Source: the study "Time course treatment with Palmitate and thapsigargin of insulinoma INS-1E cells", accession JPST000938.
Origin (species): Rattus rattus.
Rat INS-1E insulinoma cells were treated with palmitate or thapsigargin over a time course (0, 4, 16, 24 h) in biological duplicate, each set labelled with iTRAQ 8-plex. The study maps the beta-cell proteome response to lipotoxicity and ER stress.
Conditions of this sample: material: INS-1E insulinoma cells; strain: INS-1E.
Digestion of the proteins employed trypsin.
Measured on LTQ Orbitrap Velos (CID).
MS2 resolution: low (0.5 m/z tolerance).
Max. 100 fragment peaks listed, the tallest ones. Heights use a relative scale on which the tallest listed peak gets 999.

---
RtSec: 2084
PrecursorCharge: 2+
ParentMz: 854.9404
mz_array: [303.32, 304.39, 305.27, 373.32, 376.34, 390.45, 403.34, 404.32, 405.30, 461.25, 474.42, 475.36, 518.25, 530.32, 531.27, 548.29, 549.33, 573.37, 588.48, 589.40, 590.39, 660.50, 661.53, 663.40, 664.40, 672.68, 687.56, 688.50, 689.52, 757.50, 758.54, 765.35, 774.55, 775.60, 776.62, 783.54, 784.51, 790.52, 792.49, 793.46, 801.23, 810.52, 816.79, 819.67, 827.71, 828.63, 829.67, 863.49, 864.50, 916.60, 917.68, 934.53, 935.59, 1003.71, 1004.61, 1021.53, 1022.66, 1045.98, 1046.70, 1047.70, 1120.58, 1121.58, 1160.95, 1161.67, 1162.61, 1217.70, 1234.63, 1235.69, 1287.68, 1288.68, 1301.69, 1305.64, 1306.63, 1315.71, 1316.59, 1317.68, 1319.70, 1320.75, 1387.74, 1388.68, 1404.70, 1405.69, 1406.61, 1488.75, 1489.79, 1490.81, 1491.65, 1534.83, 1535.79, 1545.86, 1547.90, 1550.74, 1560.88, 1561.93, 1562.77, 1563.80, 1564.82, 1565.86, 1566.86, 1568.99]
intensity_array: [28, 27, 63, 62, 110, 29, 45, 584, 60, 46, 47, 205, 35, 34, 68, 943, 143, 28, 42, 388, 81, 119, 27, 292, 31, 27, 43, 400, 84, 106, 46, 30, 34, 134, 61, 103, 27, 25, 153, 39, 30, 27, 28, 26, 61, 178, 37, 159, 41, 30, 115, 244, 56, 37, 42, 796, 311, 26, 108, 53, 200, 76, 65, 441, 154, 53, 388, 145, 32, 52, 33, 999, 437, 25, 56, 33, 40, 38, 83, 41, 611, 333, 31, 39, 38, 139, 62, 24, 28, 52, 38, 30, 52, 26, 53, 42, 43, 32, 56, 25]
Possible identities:
#1 [iTRAQ8plex]-VANVSAAEDSASQR (99%)
PTMs: an iTRAQ 8-plex tag on the N-terminus; Elemental formula: C62[13C]7H117N22[15N]O27; Bonds covered: 13 of 13; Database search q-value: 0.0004; Source protein: Probable ATP-dependent RNA helicase DDX56 (Ddx56, A0A0G2K0E0); Protein positions: 115-128; Precursor neutral mass: 1707.866 Da; Residues the ladder does not order: none
Assigned peaks: [(1305.64, "y13"), (548.29, "y5"), (1021.53, "y10"), (404.32, "b1"), (1161.67, "b9"), (1306.63, "y13 isotope"), (688.50, "b4"), (589.40, "b3"), (1234.63, "y12"), (1022.66, "y10 isotope"), (663.40, "y6"), (934.53, "y9"), (475.36, "b2"), (1120.58, "y11"), (828.63, "b6-H2O"), (863.49, "y8"), (1162.61, "b9 isotope"), (792.49, "y7"), (1235.69, "y12 isotope"), (549.33, "y5 isotope"), (775.60, "b5"), (660.50, "a4"), (917.68, "b7"), (376.34, "a1"), (1046.70, "b8"), (757.50, "b5-H2O"), (689.52, "b4 isotope"), (590.39, "b3 isotope"), (1121.58, "y11 isotope"), (531.27, "y5-NH3"), (373.32, "y3-NH3"), (776.62, "b5 isotope"), (405.30, "b1 isotope"), (935.59, "y9 isotope"), (1047.70, "b8 isotope"), (1217.70, "y12-NH3"), (1288.68, "y13-NH3"), (461.25, "y4"), (864.50, "y8 isotope"), (1319.70, "b11"), (793.46, "y7 isotope"), (1320.75, "b11 isotope"), (530.32, "y5-H2O"), (1301.69, "b11-H2O"), (1287.68, "y13-H2O"), (664.40, "y6 isotope"), (1535.79, "b13 isotope"), (303.32, "y2"), (1534.83, "b13")]